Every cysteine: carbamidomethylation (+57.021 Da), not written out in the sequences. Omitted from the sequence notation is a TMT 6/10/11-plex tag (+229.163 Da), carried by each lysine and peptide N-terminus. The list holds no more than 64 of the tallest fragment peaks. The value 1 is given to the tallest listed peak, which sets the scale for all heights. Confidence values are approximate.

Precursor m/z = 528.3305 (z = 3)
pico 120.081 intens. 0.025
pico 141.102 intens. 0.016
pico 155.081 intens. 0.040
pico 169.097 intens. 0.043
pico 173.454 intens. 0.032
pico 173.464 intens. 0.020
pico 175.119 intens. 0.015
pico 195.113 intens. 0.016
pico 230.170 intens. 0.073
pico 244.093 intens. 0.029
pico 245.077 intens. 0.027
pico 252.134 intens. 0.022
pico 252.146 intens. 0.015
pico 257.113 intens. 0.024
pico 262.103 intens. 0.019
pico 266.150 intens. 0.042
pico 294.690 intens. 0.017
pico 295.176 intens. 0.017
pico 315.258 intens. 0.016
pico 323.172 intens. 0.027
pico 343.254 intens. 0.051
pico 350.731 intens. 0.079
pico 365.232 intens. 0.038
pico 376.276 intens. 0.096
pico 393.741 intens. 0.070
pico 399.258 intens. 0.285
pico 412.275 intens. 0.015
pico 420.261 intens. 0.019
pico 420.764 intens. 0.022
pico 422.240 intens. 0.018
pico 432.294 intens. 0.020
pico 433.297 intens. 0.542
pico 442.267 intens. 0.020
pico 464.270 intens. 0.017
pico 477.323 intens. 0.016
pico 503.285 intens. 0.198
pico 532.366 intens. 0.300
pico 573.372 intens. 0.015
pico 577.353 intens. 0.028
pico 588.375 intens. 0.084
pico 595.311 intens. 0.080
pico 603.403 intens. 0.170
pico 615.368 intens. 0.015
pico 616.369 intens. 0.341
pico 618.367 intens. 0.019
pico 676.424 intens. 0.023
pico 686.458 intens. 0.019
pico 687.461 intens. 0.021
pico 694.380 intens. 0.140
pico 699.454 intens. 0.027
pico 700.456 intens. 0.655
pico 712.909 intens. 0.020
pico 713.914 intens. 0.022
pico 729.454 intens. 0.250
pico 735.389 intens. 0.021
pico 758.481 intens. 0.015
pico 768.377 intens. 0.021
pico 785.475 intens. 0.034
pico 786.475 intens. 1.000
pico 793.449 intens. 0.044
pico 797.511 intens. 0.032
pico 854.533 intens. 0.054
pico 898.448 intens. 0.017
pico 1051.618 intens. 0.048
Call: ICILGPPAVGK (99%)
Mods: only the fixed ones
Chemical formula: C67[13C]8H129N15[15N]2O17S
Mass error: +0.9 ppm
Matched intensity: 81%
Source protein: Adenylate kinase 7 (AK7, Q96M32)
Protein positions: 370-380
Measured neutral mass: 1581.970 Da
Order not fixed by the main ion series: none
Annotation: b5 (786.475) | y5 (700.456) | y2 (433.297) | b3 (616.369) | y3 (532.366) | y6++ (399.258) | b4 (729.454) | b2 (503.285) | y4 (603.403) | y1 (376.276) | a3 (588.375) | y5++ (350.731) | tag ion (230.170) | y7 (854.533) | b1 (343.254) | b8 (1051.618) | internal PA (169.097) | internal PPA (266.150) | internal GP (155.081) | y6 (797.511) | internal GPPA (323.172) | internal GPP (252.134) | internal PPAVG (422.240) | internal PP (195.113) | a1 (315.258) | internal PA-CO (141.102) | a5 (758.481)

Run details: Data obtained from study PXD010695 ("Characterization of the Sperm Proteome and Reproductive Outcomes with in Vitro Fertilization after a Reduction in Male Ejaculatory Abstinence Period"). Organism: Homo sapiens. Experimental condition: material: sperm from semen; clinical group: normal. Proteolytic enzyme: trypsin. The fragmentation method was HCD, and the measurements were made on Orbitrap Fusion.